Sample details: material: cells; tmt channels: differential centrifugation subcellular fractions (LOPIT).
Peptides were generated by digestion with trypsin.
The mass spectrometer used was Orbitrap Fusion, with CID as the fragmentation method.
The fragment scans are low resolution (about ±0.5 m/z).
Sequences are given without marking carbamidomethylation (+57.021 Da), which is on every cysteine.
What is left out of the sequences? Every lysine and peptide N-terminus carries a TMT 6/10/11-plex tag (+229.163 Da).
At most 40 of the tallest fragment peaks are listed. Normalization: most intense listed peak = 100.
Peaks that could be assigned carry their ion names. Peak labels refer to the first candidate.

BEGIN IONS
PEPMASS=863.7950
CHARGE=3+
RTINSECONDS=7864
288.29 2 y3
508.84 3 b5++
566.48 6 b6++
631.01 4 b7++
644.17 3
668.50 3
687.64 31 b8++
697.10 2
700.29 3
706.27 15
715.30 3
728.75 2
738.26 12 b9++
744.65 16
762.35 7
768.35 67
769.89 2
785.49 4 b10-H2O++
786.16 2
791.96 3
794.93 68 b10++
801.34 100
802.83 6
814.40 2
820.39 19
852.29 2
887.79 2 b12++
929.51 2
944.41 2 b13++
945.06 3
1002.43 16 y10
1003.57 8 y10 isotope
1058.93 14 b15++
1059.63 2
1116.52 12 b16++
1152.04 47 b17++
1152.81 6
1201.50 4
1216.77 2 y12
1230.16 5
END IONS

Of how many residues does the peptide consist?
Its length is 20 residues.

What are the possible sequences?
  SENVKDEITIEGNDIDAVGL, 99%

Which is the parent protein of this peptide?
60S ribosomal protein L9 (PAPYR_7380, A0ABQ8UD58), residues 134 to 153.

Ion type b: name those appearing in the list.
b5, b6, b7, b8, b9, b10, b12, b13, b15, b16 and b17.

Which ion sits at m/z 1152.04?
For m/z 1152.04, the assignment is b17++: the first 17 residues (SENVKDEITIEGNDIDA), charge 2+.

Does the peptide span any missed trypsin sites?
1 (after K5).